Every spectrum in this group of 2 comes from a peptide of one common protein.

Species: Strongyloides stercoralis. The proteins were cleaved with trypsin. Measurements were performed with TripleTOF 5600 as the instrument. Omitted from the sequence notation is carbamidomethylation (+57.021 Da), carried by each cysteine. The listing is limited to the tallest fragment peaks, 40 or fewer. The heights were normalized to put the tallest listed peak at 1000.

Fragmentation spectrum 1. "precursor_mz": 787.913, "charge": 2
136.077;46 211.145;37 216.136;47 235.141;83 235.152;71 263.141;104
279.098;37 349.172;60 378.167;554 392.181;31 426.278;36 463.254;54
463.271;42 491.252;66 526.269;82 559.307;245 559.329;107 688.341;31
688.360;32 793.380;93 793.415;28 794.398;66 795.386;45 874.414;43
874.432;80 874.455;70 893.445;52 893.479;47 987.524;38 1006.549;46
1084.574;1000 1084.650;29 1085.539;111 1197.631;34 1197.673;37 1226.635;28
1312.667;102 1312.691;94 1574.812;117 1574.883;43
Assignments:
349.172 → y3
559.307 → y5
688.360 → y6
874.432 → y7
987.524 → y8
1084.574 → y9
1197.631 → y10
1312.667 → y11
263.141 → b2
378.167 → b3
491.252 → b4
1226.635 → b10
235.141 → a2
463.254 → a4
1574.812 → prec
211.145 → internal LP
216.136 → internal SK
279.098 → internal YD
392.181 → internal YDL
526.269 → internal PIWE
136.077 → imm Y
ID: VYDLPIWEPISKD
Match confidence: secure, 99%

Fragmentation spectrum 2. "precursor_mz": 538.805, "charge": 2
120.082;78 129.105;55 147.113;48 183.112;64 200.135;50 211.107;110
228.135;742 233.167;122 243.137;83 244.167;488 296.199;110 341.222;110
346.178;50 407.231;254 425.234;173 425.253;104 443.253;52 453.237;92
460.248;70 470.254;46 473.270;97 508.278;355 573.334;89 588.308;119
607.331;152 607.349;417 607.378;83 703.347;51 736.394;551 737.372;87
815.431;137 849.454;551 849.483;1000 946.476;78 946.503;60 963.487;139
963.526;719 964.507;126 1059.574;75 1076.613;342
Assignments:
147.113 → y1
244.167 → y2
407.231 → y3
508.278 → y4
607.349 → y5
736.394 → y6
849.483 → y7
425.234 → y7^2
963.526 → y8
228.135 → b2
341.222 → b3
470.254 → b4
129.105 → y1-H2O
946.476 → y8-NH3
211.107 → b2-NH3
453.237 → b4-NH3
815.431 → b7-H2O
200.135 → a2
243.137 → internal LE
443.253 → internal LEVT
ID: INLEVTYPK
Match confidence: secure, 99%

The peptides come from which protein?
Transthyretin-like family protein (A0A0K0DSX2).

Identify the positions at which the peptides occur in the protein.
INLEVTYPK (140-148), VYDLPIWEPISKD (152-164).

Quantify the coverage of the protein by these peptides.
22 of 164 residues, which is 13%.